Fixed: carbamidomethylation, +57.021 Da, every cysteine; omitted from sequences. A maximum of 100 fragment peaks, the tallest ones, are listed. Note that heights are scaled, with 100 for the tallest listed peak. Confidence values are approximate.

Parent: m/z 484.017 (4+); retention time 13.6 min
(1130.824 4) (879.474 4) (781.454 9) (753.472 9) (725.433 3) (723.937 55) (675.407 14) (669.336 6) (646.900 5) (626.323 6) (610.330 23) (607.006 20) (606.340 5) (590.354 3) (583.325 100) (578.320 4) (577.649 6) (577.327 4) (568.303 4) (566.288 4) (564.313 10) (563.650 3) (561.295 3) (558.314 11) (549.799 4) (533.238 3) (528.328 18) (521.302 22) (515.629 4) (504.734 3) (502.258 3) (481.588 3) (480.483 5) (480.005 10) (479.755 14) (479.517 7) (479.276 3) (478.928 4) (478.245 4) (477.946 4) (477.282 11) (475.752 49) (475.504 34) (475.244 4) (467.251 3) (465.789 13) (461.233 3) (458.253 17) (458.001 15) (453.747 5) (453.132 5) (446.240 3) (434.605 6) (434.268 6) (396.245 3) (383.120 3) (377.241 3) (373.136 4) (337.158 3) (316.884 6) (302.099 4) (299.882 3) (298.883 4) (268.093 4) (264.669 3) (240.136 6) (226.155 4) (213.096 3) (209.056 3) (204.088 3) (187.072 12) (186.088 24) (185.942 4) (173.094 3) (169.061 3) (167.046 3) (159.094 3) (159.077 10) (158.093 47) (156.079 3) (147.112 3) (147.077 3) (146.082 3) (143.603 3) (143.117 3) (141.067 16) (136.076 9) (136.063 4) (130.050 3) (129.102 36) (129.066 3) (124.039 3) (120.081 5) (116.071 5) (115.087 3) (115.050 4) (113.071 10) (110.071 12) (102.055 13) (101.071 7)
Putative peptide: NAGEDPGLARQAPKPRKQ
Match probability: 0.99
Theoretical neutral mass: 1932.0290 Da
Explained intensity: 48%
Cleavages seen: 11 of 17
Protein match: Dermcidin (DCD, P81605)
Precursor neutral mass: 1932.039 Da
Residues the ladder does not order: A9-A12, P13-K14, P15-K17
Labelled peaks: 101.071 [Imm-Q]; 102.055 [Imm-E]; 129.066 [y1-H2O]; 130.050 [y1-NH3]; 147.077 [y1]; 158.093 [a2]; 159.077 [internal-GE-CO]; 159.094 [a2 isotope]; 169.061 [b2-NH3]; 186.088 [b2]; 187.072 [internal-GE]; 226.155 [internal-PK]; 264.669 [y4^2+]; 302.099 [internal-GED]; 373.136 [internal-AGED]; 377.241 [y6^2+]; 479.517 [prec-H2O^4+]; 479.755 [prec-NH3^4+]; 480.005 [prec-NH3^4+ isotope]; 521.302 [y14^3+]; 528.328 [y4]; 564.313 [y15^3+]; 583.325 [y16^3+]; 590.354 [y10^2+]; 607.006 [y17^3+]; 646.900 [y11^2+]; 675.407 [y12^2+]; 723.937 [y13^2+]; 753.472 [y6]; 781.454 [y14^2+]

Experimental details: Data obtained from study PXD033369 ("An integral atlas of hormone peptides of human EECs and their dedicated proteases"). Biological source: Homo sapiens. The spectra come from peptides that were not subjected to protease digestion. The instrument used was Orbitrap Exploris 480.